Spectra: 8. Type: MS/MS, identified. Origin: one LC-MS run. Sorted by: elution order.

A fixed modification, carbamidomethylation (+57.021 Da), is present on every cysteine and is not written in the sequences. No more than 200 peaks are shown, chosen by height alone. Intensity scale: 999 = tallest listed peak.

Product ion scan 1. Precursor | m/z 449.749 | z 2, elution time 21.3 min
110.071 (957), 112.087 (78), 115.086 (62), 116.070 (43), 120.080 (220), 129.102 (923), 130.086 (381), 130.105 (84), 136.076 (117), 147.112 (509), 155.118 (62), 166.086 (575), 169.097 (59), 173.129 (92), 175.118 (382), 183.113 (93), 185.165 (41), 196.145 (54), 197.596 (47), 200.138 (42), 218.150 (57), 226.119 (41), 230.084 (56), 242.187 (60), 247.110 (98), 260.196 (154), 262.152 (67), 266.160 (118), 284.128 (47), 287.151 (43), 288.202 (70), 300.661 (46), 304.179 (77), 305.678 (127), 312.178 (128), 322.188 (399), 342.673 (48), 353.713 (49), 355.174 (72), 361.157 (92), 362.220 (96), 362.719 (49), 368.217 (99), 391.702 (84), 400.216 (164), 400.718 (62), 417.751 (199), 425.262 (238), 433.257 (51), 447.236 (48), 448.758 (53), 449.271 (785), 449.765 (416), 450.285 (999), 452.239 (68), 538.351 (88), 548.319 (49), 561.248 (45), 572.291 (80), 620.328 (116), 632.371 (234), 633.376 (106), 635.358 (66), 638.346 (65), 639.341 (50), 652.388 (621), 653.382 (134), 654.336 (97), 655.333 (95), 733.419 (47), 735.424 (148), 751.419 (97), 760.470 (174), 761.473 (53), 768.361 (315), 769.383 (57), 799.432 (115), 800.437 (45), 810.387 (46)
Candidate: VM[Oxidation]NILHR
Estimated confidence: 99%
Backbone bonds with an ion: 6 of 6; Residues whose order the peaks leave open: none
Peak labels: 110.071 imm. H, 112.087 imm. R-NH3, 175.118 y1, 183.113 b2-CH4SO, 247.110 b2, 312.178 y2, 361.157 b3, 368.217 y6-CH4SO 2+, 391.702 y6-NH3 2+, 400.216 y6 2+, 400.718 y6 2+ 13C, 417.751 parent-CH4SO 2+, 425.262 y3, 538.351 y4, 635.358 y5-NH3, 652.388 y5, 735.424 y6-CH4SO, 799.432 y6, 800.437 y6 13C

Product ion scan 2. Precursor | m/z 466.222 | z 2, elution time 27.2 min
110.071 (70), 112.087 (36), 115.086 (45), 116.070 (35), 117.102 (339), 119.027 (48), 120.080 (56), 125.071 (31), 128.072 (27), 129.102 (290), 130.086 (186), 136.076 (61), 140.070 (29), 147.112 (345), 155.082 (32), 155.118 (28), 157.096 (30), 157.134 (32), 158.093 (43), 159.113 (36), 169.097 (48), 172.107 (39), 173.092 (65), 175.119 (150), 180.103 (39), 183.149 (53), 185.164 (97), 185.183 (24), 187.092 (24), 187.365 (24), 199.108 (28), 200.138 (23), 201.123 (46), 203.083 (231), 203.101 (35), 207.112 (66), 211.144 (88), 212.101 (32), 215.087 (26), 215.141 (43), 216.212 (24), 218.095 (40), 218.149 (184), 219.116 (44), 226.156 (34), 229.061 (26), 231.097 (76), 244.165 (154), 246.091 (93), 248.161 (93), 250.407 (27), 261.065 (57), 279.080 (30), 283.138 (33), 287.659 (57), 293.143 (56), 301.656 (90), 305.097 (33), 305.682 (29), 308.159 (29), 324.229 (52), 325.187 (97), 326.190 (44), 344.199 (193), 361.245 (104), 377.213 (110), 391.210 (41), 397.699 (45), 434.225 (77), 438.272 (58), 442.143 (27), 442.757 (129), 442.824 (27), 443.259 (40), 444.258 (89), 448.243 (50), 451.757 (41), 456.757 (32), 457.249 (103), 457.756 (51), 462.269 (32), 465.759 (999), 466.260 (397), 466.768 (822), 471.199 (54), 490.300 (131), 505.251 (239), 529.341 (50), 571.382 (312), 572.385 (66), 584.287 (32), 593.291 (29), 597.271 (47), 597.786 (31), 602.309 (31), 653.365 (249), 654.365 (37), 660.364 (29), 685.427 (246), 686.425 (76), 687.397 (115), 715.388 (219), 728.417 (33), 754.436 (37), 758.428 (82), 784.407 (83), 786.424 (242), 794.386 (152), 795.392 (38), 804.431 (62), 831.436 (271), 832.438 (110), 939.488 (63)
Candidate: M[Oxidation]MYLTTR
Estimated confidence: 85%
Backbone bonds with an ion: 5 of 6; Residues whose order the peaks leave open: none
Peak labels: 112.087 imm. R-NH3, 136.076 imm. Y, 158.093 y1-NH3, 175.119 y1, 215.087 b2-CH4SO, 279.080 b2, 377.213 y3, 434.225 parent-CH4SO 2+, 442.143 b3, 490.300 y4, 653.365 y5, 654.365 y5 13C, 784.407 y6
Probable second peptide in the scan: SFRNPLAK, 2+, precursor 466.77. Ions: 147.112 y1, 218.149 y2, 391.210 b3, 505.251 b4, 602.309 b5, 715.388 b6, 786.424 b7

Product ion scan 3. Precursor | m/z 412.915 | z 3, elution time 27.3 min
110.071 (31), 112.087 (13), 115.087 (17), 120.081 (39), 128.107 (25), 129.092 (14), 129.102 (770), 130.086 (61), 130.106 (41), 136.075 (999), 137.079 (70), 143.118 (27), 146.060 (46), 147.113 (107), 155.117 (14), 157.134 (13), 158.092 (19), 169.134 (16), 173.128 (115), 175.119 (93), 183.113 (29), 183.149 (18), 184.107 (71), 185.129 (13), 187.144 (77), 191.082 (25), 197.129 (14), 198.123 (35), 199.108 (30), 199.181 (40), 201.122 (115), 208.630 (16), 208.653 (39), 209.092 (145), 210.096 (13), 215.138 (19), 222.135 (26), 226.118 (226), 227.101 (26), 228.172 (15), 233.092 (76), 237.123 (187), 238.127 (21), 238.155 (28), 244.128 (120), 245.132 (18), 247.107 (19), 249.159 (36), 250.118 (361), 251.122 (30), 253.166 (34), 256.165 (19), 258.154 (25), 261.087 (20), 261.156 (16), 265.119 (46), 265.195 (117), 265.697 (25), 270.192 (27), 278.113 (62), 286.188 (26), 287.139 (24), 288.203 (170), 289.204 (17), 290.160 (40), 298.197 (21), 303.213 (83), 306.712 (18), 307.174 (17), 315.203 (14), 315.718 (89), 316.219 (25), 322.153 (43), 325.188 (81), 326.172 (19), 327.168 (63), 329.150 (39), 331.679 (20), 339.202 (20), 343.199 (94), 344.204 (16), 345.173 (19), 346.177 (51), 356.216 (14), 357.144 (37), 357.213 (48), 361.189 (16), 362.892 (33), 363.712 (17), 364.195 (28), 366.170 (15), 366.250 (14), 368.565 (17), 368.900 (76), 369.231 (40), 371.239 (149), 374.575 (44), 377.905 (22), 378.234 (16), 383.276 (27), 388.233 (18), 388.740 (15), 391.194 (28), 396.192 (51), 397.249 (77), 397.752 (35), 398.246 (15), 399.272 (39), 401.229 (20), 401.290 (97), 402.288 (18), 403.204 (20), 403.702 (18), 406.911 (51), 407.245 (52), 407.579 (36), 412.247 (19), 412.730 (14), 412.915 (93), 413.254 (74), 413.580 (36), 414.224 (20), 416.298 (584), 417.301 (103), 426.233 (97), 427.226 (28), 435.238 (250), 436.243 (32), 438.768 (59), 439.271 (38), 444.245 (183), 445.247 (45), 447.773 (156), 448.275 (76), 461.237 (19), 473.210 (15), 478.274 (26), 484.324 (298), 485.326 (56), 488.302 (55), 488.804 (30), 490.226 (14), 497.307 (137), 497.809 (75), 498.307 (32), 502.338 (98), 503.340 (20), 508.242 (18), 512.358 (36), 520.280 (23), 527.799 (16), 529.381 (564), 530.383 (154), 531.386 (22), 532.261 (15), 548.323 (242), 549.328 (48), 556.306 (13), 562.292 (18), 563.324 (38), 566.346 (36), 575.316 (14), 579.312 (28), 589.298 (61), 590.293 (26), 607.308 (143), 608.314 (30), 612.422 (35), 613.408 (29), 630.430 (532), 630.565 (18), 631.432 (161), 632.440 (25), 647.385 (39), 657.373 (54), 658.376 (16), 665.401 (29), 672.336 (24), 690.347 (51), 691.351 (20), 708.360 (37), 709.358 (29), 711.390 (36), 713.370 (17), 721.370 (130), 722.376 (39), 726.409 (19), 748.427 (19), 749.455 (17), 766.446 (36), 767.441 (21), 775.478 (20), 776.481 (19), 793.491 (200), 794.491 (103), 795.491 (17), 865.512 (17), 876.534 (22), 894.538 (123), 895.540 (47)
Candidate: DKVTYTLLRK
Estimated confidence: 99%
Backbone bonds with an ion: 9 of 9; Residues whose order the peaks leave open: none
Peak labels: 112.087 imm. R-NH3, 129.102 y1-H2O, 130.086 y1-NH3, 130.106 y1-H2O 13C, 136.075 imm. Y, 137.079 imm. Y 13C, 147.113 y1, 173.128 internal-VT-CO, 183.113 internal-VT-H2O, 187.144 internal-TL-CO, 197.129 internal-TL-H2O, 201.122 internal-VT, 208.653 y3 2+, 215.138 internal-TL, 226.118 b2-H2O, 227.101 b2-NH3, 228.172 internal-KV, 237.123 internal-TY-CO, 238.127 internal-TY-CO 13C, 244.128 b2, 245.132 b2 13C, 247.107 internal-TY-H2O, 265.119 internal-TY, 265.195 y4 2+, 265.697 y4 2+ 13C, 270.192 internal-LR, 286.188 y2-NH3, 303.213 y2, 306.712 y5-H2O 2+, 315.203 a3, 315.718 y5 2+, 316.219 y5 2+ 13C, 325.188 b3-H2O, 326.172 b3-NH3, 343.199 b3, 344.204 b3 13C, 374.575 y9 3+, 383.276 internal-LLR, 388.740 y6-NH3 2+, 397.249 y6 2+, 397.752 y6 2+ 13C, 399.272 y3-NH3, 406.911 parent-H2O 3+, 407.245 parent-H2O 3+ 13C, 407.579 parent-H2O 3+ 13C2, 412.915 parent 3+, 416.298 y3, 417.301 y3 13C, 426.233 b4-H2O, 438.768 y7-H2O 2+, 439.271 y7-H2O 2+ 13C, 444.245 b4, 445.247 b4 13C, 447.773 y7 2+, 448.275 y7 2+ 13C, 484.324 internal-TLLR, 485.326 internal-TLLR 13C, 488.302 y8-H2O 2+, 488.804 y8-H2O 2+ 13C, 497.307 y8 2+, 497.809 y8 2+ 13C, 498.307 y8 2+ 13C2, 512.358 y4-NH3, 529.381 y4, 530.383 y4 13C, 531.386 y4 13C2, 579.312 a5, 589.298 b5-H2O, 607.308 b5, 608.314 b5 13C, 612.422 y5-H2O, 613.408 y5-NH3, 630.430 y5, 631.432 y5 13C, 632.440 y5 13C2, 690.347 b6-H2O, 691.351 b6-H2O 13C, 708.360 b6, 709.358 b6 13C, 775.478 y6-H2O, 776.481 y6-H2O 13C, 793.491 y6, 794.491 y6 13C, 795.491 y6 13C2, 876.534 y7-H2O, 894.538 y7, 895.540 y7 13C

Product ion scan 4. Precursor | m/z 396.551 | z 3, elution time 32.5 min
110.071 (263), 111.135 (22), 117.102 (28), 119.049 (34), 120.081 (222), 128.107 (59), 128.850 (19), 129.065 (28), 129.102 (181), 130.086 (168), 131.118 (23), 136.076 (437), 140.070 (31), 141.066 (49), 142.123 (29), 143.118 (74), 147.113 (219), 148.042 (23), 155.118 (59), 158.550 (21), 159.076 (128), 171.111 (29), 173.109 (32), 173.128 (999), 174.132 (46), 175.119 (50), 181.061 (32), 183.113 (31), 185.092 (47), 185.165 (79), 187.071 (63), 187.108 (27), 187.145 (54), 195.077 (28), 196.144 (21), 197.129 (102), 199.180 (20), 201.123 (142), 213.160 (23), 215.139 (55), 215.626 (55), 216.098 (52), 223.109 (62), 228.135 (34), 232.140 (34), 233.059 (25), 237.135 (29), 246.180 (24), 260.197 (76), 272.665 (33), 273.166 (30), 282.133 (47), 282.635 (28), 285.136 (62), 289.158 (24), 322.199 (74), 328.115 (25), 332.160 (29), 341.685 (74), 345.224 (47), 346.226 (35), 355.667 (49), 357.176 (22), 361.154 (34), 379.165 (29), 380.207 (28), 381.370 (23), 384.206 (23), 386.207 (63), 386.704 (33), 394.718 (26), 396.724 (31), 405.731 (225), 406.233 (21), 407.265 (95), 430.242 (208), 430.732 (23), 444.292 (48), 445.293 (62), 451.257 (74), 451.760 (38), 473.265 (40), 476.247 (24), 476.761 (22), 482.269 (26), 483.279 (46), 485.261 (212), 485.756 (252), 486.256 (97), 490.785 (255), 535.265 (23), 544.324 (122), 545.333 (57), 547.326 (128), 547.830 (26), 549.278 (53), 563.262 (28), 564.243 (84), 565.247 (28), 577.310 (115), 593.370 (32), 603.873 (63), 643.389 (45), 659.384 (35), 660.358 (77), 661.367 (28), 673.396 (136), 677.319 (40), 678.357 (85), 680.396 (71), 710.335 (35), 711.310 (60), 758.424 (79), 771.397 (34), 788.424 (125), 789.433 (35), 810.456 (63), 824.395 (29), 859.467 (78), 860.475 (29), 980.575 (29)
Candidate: TVQTDVHFLK
Estimated confidence: 99%
Backbone bonds with an ion: 8 of 9; Residues whose order the peaks leave open: T1-V2
Peak labels: 110.071 imm. H, 120.081 imm. F, 129.102 y1-H2O, 130.086 y1-NH3, 147.113 y1, 173.128 a2, 174.132 a2 13C, 183.113 b2-H2O, 201.123 b2, 228.135 internal-VQ, 237.135 internal-VH, 260.197 y2, 272.665 y4 2+, 285.136 internal-HF, 322.199 y5 2+, 384.206 internal-VHF, 407.265 y3, 430.242 y7 2+, 485.261 y8-H2O 2+, 485.756 y8-NH3 2+, 486.256 y8-NH3 2+ 13C, 544.324 y4, 545.333 y4 13C, 643.389 y5, 758.424 y6, 859.467 y7, 860.475 y7 13C

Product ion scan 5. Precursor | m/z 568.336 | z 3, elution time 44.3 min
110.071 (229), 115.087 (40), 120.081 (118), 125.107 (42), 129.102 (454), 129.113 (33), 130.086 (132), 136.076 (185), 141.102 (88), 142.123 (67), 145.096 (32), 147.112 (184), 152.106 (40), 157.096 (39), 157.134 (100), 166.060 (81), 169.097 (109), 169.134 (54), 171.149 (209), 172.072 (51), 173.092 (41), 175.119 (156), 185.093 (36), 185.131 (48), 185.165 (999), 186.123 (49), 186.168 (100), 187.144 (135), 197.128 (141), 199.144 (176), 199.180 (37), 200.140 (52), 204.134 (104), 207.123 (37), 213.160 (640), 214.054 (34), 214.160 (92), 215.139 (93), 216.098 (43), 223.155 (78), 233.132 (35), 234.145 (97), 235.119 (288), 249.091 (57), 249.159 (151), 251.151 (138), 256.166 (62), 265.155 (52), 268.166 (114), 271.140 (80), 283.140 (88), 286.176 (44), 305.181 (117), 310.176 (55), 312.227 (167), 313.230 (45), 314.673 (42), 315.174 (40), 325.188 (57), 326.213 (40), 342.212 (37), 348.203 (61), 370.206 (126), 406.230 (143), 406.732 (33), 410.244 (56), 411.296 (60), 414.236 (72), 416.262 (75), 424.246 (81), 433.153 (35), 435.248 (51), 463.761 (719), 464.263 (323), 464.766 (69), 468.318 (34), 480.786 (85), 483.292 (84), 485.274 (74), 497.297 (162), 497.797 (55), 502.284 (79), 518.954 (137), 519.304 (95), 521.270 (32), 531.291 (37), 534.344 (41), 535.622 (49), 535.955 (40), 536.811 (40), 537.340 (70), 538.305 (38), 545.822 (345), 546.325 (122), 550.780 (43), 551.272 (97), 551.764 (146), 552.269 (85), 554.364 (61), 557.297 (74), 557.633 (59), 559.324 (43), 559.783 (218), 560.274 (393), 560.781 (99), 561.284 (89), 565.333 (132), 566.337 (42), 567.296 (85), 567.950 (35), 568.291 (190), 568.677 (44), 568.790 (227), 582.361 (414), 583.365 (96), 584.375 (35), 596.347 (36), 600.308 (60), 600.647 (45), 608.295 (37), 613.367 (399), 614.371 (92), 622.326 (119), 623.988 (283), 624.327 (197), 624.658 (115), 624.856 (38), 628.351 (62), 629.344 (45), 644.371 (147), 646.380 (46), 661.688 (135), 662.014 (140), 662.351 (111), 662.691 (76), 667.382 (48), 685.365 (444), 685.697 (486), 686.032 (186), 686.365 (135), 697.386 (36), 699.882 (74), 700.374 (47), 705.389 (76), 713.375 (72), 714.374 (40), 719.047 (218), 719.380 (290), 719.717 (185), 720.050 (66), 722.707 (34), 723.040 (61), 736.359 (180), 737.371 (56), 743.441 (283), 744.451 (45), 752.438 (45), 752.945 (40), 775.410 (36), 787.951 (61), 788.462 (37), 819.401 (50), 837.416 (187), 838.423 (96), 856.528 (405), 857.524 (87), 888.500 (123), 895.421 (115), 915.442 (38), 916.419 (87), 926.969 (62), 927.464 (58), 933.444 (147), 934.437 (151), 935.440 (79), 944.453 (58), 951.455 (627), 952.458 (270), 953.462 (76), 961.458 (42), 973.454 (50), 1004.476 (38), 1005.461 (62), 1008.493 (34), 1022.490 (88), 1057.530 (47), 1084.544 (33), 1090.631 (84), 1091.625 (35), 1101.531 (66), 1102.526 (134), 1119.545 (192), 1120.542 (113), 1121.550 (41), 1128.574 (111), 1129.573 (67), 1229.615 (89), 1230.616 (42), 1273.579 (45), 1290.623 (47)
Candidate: KAGKLDPHLVLDQLR
Estimated confidence: 99%
Backbone bonds with an ion: 10 of 14; Residues whose order the peaks leave open: G3-D6, Q13-L14
Peak labels: 110.071 imm. H, 120.081 b3-H2O 2+, 129.113 imm. R, 175.119 y1, 200.140 b2, 416.262 y3, 424.246 b8 2+, 480.786 b9 2+, 497.297 y8 2+, 497.797 y8 2+ 13C, 531.291 y4, 536.811 y9-H2O 2+, 545.822 y9 2+, 546.325 y9 2+ 13C, 596.347 b6-NH3, 613.367 b6, 614.371 b6 13C, 644.371 y5, 699.882 b13-NH3 2+, 743.441 y6, 744.451 y6 13C, 752.438 y13 2+, 752.945 y13 2+ 13C, 787.951 y14 2+, 856.528 y7, 857.524 y7 13C, 1090.631 y9, 1091.625 y9 13C

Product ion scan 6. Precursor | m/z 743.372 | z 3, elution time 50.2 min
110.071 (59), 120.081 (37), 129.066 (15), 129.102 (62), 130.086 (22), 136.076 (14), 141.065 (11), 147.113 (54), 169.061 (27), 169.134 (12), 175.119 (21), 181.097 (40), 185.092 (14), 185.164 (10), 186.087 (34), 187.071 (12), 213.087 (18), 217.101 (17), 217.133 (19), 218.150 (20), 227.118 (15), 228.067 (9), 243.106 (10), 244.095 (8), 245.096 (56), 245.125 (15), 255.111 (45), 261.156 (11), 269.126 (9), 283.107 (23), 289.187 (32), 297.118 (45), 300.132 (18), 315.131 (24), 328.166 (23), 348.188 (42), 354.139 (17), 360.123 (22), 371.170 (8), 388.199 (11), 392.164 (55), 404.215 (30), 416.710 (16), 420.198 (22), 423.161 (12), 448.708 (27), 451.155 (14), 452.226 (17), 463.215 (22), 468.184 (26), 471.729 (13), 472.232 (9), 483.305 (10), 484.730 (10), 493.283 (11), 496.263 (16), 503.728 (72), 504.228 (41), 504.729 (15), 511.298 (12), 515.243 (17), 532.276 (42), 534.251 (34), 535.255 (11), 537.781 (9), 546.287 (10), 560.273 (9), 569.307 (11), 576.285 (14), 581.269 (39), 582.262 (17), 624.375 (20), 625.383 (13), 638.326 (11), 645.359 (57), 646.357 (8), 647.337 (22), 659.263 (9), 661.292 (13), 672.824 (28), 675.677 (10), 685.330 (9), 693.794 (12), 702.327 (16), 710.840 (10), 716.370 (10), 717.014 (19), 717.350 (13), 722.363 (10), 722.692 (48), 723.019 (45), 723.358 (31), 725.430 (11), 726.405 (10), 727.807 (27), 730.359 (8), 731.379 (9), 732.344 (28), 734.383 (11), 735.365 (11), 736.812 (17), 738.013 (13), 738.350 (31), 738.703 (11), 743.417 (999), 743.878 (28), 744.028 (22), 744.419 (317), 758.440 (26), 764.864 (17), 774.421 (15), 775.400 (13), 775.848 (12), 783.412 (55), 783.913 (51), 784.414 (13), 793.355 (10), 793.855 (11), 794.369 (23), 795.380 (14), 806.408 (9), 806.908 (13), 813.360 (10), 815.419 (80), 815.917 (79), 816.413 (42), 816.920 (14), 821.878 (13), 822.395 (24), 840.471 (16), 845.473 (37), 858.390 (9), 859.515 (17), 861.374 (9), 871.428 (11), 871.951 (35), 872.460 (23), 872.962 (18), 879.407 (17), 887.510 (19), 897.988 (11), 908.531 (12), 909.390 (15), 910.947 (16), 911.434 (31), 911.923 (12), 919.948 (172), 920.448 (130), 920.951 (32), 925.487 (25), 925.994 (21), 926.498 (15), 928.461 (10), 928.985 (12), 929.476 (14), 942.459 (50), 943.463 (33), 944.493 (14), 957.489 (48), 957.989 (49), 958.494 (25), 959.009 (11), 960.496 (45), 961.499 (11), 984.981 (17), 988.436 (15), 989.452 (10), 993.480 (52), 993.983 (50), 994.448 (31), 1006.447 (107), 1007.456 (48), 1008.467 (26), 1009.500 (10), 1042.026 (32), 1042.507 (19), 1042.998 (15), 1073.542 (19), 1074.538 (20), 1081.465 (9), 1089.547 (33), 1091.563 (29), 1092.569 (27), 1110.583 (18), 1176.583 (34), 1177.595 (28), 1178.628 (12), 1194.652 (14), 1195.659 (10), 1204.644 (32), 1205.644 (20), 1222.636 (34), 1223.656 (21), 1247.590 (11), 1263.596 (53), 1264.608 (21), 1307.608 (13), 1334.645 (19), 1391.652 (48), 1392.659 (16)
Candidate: EGQGNLPVRGTIPDM[Oxidation]IADSNK
Estimated confidence: 99%
Backbone bonds with an ion: 15 of 20; Residues whose order the peaks leave open: E1-G2, P7-T11
Peak labels: 129.102 y1-H2O, 130.086 y1-NH3, 147.113 y1, 169.061 b2-H2O, 187.071 b2, 243.106 internal-GQG, 261.156 y2, 297.118 b3-H2O, 300.132 internal-QGN, 315.131 b3, 348.188 y3, 354.139 b4-H2O, 360.123 internal-PDM[Oxidation], 463.215 y4, 468.184 b5-H2O, 471.729 y9-CH4SO 2+, 472.232 y9-CH4SO 2+ 13C, 503.728 y9 2+, 504.228 y9 2+ 13C, 504.729 y9 2+ 13C2, 511.298 internal-PVRGT, 534.251 y5, 535.255 y5 13C, 546.287 b11-H2O 2+, 560.273 y10 2+, 581.269 b6-H2O, 647.337 y6, 783.412 y15-CH4SO 2+, 783.913 y15-CH4SO 2+ 13C, 784.414 y15-CH4SO 2+ 13C2, 794.369 y7, 806.408 y15-H2O 2+, 806.908 y15-NH3 2+, 815.419 y15 2+, 815.917 y15 2+ 13C, 816.413 y15 2+ 13C2, 816.920 y15 2+ 13C3, 871.951 y16 2+, 872.460 y16 2+ 13C, 872.962 y16 2+ 13C2, 909.390 y8, 925.487 y18-CH4SO 2+, 925.994 y18-CH4SO 2+ 13C, 926.498 y18-CH4SO 2+ 13C2, 928.985 y17 2+, 957.489 y18 2+, 957.989 y18 2+ 13C, 958.494 y18 2+ 13C2, 988.436 y9-H2O, 1006.447 y9, 1007.456 y9 13C, 1008.467 y9 13C2, 1091.563 b11-H2O, 1092.569 b11-H2O 13C, 1194.652 a12, 1195.659 a12 13C, 1204.644 b12-H2O, 1205.644 b12-H2O 13C, 1222.636 b12

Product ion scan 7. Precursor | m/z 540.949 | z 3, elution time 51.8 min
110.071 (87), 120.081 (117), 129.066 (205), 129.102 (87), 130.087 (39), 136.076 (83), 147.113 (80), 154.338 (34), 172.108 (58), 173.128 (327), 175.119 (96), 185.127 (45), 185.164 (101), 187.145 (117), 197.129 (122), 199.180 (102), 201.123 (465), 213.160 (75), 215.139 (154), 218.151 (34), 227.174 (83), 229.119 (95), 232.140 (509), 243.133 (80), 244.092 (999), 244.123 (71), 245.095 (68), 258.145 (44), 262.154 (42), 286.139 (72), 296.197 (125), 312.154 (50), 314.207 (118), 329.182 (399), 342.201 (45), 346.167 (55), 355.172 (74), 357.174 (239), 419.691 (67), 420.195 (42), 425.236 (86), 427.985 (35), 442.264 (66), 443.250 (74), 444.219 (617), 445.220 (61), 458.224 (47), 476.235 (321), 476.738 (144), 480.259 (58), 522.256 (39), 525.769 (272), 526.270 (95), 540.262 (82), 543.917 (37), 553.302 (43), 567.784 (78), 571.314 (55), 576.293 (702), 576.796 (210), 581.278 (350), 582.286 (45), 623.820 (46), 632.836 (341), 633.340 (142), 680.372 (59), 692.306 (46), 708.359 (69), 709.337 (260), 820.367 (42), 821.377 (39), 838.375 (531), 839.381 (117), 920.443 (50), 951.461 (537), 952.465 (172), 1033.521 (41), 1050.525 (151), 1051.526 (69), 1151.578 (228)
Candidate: AGDIITVLEQHPDGR
Estimated confidence: 99%
Backbone bonds with an ion: 12 of 14; Residues whose order the peaks leave open: A1-G2, P12-D13
Peak labels: 110.071 imm. H, 129.066 b2, 173.128 internal-TV-CO, 175.119 y1, 185.164 internal-VL-CO, 187.145 internal-IT-CO, 197.129 internal-IT-H2O, 199.180 internal-II-CO, 201.123 internal-TV, 213.160 internal-VL, 215.139 internal-IT, 227.174 internal-II, 229.119 internal-DI, 232.140 y2, 243.133 internal-LE, 244.092 b3, 245.095 b3 13C, 286.139 internal-GDI, 296.197 internal-ITV-H2O, 314.207 internal-ITV, 329.182 a4, 342.201 internal-DII, 346.167 y6-H2O 2+, 355.172 y6 2+, 357.174 b4, 419.691 y7 2+, 420.195 y7 2+ 13C, 443.250 internal-DIIT, 444.219 y4, 445.220 y4 13C, 476.235 y8 2+, 476.738 y8 2+ 13C, 525.769 y9 2+, 526.270 y9 2+ 13C, 553.302 b6-H2O, 567.784 y10-NH3 2+, 576.293 y10 2+, 576.796 y10 2+ 13C, 581.278 y5, 582.286 y5 13C, 632.836 y11 2+, 633.340 y11 2+ 13C, 680.372 y12-H2O 2+, 692.306 y6-NH3, 709.337 y6, 820.367 y7-H2O, 821.377 y7-H2O 13C, 838.375 y7, 839.381 y7 13C, 951.461 y8, 952.465 y8 13C, 1050.525 y9, 1051.526 y9 13C, 1151.578 y10

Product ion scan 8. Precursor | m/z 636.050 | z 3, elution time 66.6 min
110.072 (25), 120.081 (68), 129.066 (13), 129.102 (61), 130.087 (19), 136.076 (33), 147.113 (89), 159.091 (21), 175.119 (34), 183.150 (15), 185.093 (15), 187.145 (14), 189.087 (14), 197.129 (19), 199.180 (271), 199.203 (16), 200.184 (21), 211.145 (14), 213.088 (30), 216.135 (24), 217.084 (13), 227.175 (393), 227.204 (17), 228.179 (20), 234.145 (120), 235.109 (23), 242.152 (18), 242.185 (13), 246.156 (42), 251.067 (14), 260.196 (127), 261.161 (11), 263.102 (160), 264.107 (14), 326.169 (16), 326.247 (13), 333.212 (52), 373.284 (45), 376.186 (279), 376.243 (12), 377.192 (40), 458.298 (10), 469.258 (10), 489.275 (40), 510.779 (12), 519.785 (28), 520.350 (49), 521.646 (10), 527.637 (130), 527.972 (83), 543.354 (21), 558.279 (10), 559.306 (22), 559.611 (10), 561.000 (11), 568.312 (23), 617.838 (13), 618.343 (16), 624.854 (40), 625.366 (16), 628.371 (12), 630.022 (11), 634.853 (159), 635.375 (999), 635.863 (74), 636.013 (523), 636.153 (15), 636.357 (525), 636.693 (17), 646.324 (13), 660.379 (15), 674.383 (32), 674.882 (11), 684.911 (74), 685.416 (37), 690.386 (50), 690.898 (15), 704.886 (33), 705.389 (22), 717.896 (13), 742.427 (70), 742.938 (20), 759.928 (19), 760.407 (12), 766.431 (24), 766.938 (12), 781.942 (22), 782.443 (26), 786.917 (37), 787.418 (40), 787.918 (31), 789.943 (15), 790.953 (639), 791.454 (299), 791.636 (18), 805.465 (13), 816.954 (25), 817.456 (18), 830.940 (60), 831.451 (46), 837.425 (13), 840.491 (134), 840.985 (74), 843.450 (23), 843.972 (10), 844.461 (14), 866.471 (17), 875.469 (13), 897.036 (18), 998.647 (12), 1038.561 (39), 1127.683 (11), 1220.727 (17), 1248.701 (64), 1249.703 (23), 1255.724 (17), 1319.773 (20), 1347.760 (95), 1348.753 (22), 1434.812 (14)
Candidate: LLVPDIQEIRVSPIVSK
Estimated confidence: 99%
Backbone bonds with an ion: 12 of 16; Residues whose order the peaks leave open: I9-S12, P13-I14
Peak labels: 129.102 y1-H2O, 130.087 y1-NH3, 147.113 y1, 183.150 internal-PI-CO, 185.093 internal-SP, 197.129 internal-VP, 199.180 a2, 200.184 a2 13C, 211.145 internal-PI, 213.088 internal-PD, 216.135 y2-H2O, 227.175 b2, 228.179 b2 13C, 234.145 y2, 326.169 internal-PDI, 326.247 b3, 333.212 y3, 527.637 y14 3+, 527.972 y14 3+ 13C, 543.354 y5, 628.371 y11 2+, 684.911 y12 2+, 685.416 y12 2+ 13C, 742.427 y13 2+, 781.942 y14-H2O 2+, 782.443 y14-NH3 2+, 790.953 y14 2+, 791.454 y14 2+ 13C, 840.491 y15 2+, 897.036 y16 2+, 998.647 y9, 1127.683 y10, 1255.724 y11

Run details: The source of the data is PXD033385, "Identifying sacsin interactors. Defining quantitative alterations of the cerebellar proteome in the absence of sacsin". Species listed for the study: Homo sapiens and Mus musculus. Conditions of this sample: strain: C57BL/6; material: cerebellum; genotype: Sacs knockout; extract: whole tissue lysate (8 M urea); method: Orbitrap Exploris 480. The proteins were cleaved with trypsin. Fragmentation by HCD.